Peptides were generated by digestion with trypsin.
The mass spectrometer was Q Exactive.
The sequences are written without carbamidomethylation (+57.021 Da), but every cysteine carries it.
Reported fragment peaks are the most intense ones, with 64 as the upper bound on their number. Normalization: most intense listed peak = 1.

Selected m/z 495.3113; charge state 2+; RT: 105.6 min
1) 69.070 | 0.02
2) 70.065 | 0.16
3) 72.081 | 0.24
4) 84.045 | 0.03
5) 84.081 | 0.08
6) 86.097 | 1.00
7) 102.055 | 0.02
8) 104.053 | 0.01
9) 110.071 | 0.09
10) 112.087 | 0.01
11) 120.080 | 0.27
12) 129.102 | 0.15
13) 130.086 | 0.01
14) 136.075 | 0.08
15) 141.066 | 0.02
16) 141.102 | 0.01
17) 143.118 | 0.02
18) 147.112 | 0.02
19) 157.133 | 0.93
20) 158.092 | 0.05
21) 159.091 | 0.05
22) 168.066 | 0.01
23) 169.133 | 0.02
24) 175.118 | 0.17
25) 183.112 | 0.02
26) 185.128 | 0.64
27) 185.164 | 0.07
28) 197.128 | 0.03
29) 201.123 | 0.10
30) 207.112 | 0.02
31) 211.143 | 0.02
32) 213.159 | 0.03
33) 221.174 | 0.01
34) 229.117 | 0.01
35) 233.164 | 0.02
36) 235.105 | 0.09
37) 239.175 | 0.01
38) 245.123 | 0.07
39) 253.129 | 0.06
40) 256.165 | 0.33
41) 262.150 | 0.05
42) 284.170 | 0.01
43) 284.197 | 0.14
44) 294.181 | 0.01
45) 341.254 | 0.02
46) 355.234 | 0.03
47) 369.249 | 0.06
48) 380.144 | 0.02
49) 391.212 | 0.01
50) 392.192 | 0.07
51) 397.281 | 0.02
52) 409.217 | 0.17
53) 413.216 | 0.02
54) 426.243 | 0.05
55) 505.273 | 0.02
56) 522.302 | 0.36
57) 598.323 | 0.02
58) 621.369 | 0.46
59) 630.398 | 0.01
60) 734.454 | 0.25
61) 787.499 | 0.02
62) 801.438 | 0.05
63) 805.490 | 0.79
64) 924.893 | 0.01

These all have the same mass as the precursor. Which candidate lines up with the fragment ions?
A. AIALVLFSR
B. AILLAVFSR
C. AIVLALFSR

A fits best. Compare the matched b and y ions: 10 for A, 5 for B and 8 for C.

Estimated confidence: very high
What each peak is: 72.081: immonium V; 86.097: immonium L/I; 112.087: immonium R-NH3; 120.080: immonium F; 157.133: a(2); 158.092: y(1)-NH3; 175.118: y(1); 185.128: b(2); 185.164: int LV-CO; 207.112: int FS-CO; 213.159: int LV; 235.105: int FS; 245.123: y(2)-NH3; 256.165: b(3); 262.150: y(2); 284.197: int ALV; 341.254: a(4); 369.249: b(4); 391.212: y(3)-H2O; 392.192: y(3)-NH3; 397.281: int IALV; 409.217: y(3); 505.273: y(4)-NH3; 522.302: y(4); 621.369: y(5); 734.454: y(6); 805.490: y(7)